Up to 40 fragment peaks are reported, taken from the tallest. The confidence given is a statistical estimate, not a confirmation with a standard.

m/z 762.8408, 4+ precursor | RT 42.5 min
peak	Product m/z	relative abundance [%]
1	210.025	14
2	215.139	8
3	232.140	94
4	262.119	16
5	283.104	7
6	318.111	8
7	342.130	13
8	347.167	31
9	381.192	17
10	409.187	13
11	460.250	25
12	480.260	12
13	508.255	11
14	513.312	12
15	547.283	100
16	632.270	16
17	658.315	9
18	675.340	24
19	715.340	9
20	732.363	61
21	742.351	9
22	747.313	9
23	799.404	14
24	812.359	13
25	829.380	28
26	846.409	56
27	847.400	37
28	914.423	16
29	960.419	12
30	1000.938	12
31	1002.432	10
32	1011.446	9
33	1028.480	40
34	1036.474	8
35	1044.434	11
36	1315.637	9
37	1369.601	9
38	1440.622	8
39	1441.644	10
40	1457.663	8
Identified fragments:
232.140 y2 +GR
347.167 y3 +D
460.250 y4 +L
547.283 y5 +S
675.340 y6 +Q
732.363 y7 +G
846.409 y8 +N
262.119 b3 +GFG
409.187 b4 +F
508.255 b5 +V
799.404 b7 +KY
1028.480 b9 +DN
1369.601 b12 +PED
1440.622 b13 +A
1000.938 b18²⁺
658.315 y6-NH3
715.340 y7-NH3
829.380 y8-NH3
960.419 y9-NH3
1002.432 y19-NH3²⁺
1011.446 b9-NH3
381.192 a4
480.260 a5
318.111 internal-DAM
342.130 internal-PED
ID: GFGFVKYDNPEDAKDAMDAMNGQSLDGR
Conf.: 99%
Modified residues: none; Molecular formula: C129H194N36O46S2; Calculated monoisotopic mass: 3047.3389 Da; Error: -1.6 ppm; Matched intensity: 77%; Backbone bonds with an ion: 15 of 27; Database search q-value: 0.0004

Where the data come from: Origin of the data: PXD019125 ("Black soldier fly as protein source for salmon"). Biological source: Salmo salar. Recorded for this sample: material: skin mucus; time: 7 weeks of feeding. The proteins were cleaved with trypsin. The spectra come from Q Exactive, and fragmentation was by HCD.